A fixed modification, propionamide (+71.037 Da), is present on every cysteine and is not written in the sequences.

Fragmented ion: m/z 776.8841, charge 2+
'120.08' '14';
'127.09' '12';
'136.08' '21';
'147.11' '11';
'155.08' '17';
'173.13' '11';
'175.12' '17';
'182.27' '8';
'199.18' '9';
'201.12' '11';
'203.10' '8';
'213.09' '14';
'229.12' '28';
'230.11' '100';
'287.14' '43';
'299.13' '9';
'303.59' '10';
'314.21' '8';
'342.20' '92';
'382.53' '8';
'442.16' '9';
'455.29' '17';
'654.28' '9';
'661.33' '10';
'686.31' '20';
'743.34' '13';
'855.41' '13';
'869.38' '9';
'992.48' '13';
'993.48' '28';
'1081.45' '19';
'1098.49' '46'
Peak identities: 127.09 -> internal GP-CO, 155.08 -> internal GP, 201.12 -> a2, 213.09 -> y2-NH3, 229.12 -> b2, 230.11 -> y2, 287.14 -> y3, 299.13 -> internal PNS, 314.21 -> a3, 342.20 -> b3, 455.29 -> b4, 686.31 -> y8, 743.34 -> y9, 869.38 -> y11-H2O, 1081.45 -> y13-NH3, 1098.49 -> y13
Top candidate: LDIIPNSGGPGSSAGPN (prob. 0.90)
Mods: none | Chemical formula: C65H105N19O25 | Theoretical neutral mass: 1551.7529 Da | Precursor mass error: +0.5 ppm | Explained intensity: 70% | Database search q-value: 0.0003 | Species: Bos taurus | Neutral mass: 1551.754 Da | Termini: one end was not made by the enzyme | Residues the ladder does not order: L1-D2, P5-G8, P10-A14, P16-N17

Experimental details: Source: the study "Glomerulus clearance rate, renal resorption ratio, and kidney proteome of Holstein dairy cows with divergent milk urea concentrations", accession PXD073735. The sample material stems from Bos taurus. Digestion of the proteins employed trypsin. For these measurements the instrument was Q Exactive HF.